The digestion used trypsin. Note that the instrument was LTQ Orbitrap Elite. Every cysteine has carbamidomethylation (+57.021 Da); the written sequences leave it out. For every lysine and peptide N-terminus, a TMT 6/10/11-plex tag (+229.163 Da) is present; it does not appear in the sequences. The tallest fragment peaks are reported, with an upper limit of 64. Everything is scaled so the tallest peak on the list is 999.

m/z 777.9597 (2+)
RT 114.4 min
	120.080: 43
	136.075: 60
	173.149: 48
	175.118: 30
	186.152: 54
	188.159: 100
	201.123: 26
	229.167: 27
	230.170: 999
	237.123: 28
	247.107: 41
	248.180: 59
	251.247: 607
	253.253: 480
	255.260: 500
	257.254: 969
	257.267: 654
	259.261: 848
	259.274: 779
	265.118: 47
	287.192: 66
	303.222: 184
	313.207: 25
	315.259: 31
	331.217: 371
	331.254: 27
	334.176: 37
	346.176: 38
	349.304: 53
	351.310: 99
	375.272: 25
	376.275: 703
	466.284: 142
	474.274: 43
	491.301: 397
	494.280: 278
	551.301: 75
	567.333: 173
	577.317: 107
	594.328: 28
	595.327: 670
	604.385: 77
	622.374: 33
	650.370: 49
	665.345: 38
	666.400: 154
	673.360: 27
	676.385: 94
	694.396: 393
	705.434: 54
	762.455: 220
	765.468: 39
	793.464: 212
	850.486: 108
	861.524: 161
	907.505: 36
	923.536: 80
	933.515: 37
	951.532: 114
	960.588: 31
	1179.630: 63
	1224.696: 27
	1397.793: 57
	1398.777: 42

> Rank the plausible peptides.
{"TASVYVTIN[Deamidated]K": "99%"}

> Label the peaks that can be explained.
136.075: Y immonium; 230.170: tag ion; 303.222: a1+; 331.217: b1+; 376.275: y1+; 474.274: y2-NH3+; 491.301: y2+; 604.385: y3+; 705.434: y4+; 850.486: b6+; 923.536: a7+; 933.515: b7-H2O+; 951.532: b7+; 1224.696: y9+

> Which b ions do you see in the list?
b1, b6 and b7.

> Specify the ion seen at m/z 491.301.
The peak at m/z 491.301 comes from y2+, that is, the last 2 residues (NK), charge 1+.